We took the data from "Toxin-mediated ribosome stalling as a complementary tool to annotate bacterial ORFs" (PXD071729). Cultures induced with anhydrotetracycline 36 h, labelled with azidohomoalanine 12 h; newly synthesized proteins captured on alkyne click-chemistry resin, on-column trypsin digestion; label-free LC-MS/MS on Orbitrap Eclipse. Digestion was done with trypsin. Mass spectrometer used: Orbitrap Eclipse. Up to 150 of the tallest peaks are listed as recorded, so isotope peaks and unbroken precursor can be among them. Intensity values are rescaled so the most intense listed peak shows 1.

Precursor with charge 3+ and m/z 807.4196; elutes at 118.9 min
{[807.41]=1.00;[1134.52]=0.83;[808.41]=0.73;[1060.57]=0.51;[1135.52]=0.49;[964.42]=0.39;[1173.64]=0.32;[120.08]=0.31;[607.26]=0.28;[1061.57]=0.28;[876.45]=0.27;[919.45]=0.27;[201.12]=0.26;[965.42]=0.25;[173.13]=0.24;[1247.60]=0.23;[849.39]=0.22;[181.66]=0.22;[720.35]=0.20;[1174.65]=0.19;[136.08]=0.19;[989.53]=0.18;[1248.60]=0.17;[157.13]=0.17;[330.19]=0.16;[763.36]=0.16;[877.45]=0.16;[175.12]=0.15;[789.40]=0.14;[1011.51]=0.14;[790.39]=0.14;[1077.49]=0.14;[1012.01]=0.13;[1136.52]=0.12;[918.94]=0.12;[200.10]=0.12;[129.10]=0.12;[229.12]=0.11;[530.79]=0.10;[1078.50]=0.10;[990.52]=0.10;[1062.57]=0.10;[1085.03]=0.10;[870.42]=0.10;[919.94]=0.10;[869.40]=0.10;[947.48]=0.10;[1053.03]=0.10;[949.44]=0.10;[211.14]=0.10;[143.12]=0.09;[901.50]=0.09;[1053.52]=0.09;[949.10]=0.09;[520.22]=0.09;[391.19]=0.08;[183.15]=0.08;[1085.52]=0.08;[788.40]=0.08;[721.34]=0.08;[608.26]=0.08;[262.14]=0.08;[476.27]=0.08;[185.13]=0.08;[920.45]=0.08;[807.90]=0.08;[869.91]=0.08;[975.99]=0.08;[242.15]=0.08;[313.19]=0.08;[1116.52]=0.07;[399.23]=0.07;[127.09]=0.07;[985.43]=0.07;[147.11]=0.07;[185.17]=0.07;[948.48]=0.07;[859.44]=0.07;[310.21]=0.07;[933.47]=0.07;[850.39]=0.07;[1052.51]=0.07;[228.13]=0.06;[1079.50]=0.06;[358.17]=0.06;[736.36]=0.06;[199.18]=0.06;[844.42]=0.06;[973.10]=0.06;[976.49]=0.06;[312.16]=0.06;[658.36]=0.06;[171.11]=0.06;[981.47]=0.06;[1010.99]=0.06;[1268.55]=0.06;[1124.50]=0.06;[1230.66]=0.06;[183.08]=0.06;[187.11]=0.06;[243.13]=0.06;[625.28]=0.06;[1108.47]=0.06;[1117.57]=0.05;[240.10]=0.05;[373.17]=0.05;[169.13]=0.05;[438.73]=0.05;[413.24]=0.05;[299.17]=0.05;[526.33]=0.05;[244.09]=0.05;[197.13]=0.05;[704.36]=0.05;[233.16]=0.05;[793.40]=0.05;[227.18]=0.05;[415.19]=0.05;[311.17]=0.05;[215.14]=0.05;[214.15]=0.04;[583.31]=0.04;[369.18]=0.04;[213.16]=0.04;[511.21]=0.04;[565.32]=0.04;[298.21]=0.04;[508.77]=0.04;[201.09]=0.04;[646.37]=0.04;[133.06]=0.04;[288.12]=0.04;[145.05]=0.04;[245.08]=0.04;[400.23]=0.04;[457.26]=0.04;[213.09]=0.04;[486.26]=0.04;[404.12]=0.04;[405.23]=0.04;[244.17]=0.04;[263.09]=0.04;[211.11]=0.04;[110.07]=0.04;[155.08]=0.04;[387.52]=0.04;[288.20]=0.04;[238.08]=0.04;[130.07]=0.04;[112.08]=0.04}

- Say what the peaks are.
  y1-H2O = 129.10 | Y immonium = 136.08 | LG-CO internal = 143.12 | y1 = 147.11 | IA-CO internal = 157.13 | LG internal = 171.11 | LS-CO internal = 173.13 | IA internal = 185.13 | II-CO internal = 199.18 | LS internal = 201.12 | LQ-CO internal = 214.15 | EL-CO internal = 215.14 | II internal = 227.18 | DL internal = 229.12 | LQ internal = 242.15 | EL internal = 243.13 | QD internal = 244.09 | DE internal = 245.08 | y2 = 262.14 | IIA internal = 298.21 | y3-H2O = 373.17 | y3 = 391.19 | LGID internal = 399.23 | LGID internal M+1 = 400.23 | DIIA internal = 413.24 | GIDE internal = 415.19 | b7^2+ = 438.73 | b8-H2O^2+ = 486.26 | y4 = 520.22 | b9^2+ = 530.79 | y5 = 607.26 | y5 M+1 = 608.26 | y6 = 720.35 | y6 M+1 = 721.34 | b6 = 763.36 | y7 = 849.39 | y7 M+1 = 850.39 | b7-NH3 = 859.44 | b7 = 876.45 | b7 M+1 = 877.45 | y8 = 964.42 | y8 M+1 = 965.42 | b8 = 989.53 | b9 = 1060.57 | b9 M+1 = 1061.57 | b9 M+2 = 1062.57 | y9 = 1077.49 | y9 M+1 = 1078.50 | y9 M+2 = 1079.50 | y10-H2O = 1116.52 | y10 = 1134.52 | y10 M+1 = 1135.52 | y10 M+2 = 1136.52 | b10 = 1173.64 | b10 M+1 = 1174.65 | y11 = 1247.60 | y11 M+1 = 1248.60

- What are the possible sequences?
  YKDLQDIIAILGIDELSEEDK
Confidence: 0.99
Other candidates: n/a

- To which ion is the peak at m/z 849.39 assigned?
  The signal at m/z 849.39 is annotated y7: the last 7 residues (ELSEEDK), charge 1+.